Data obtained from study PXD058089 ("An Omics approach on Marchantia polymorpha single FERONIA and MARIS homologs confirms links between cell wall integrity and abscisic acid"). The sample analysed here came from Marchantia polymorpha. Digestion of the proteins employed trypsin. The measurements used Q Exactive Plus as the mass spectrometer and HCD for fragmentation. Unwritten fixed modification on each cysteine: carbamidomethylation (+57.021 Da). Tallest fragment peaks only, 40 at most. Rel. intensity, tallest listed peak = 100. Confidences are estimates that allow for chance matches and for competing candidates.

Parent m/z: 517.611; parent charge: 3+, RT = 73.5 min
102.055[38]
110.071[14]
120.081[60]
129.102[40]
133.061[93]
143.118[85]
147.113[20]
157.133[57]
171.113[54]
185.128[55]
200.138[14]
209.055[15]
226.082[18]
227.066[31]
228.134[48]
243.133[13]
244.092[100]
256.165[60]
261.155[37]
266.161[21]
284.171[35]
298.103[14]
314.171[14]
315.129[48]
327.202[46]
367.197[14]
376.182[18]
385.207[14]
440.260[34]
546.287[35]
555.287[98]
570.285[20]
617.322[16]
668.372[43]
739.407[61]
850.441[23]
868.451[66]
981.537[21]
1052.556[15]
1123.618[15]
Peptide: DQAIAAIEALN[Deamidated]GVHK
Estimated probability: 0.99
Not ruled out: none
Explained intensity: 67%
Bond coverage: 11 of 14
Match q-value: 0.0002
From protein: RRM domain-containing protein (AXG93_961s1360, A0A176VRX0)
Protein's organism: Marchantia polymorpha
Stretches of unproven order: D1-Q2, G12-V13
Annotated peaks:
102.055 → imm E
110.071 → imm H
129.102 → y1-H2O+
147.113 → y1+
157.133 → internal AI-CO
185.128 → internal AI
226.082 → b2-H2O+
227.066 → b2-NH3+
243.133 → internal IE
244.092 → b2+
256.165 → internal AIA
266.161 → y2-H2O+
284.171 → y2+
298.103 → b3-NH3+
314.171 → internal AIE
315.129 → b3+
327.202 → internal AIAA
385.207 → internal AAIE
440.260 → y4+
555.287 → y5+
570.285 → b6+
668.372 → y6+
739.407 → y7+
850.441 → y8-H2O+
868.451 → y8+
981.537 → y9+
1123.618 → y11+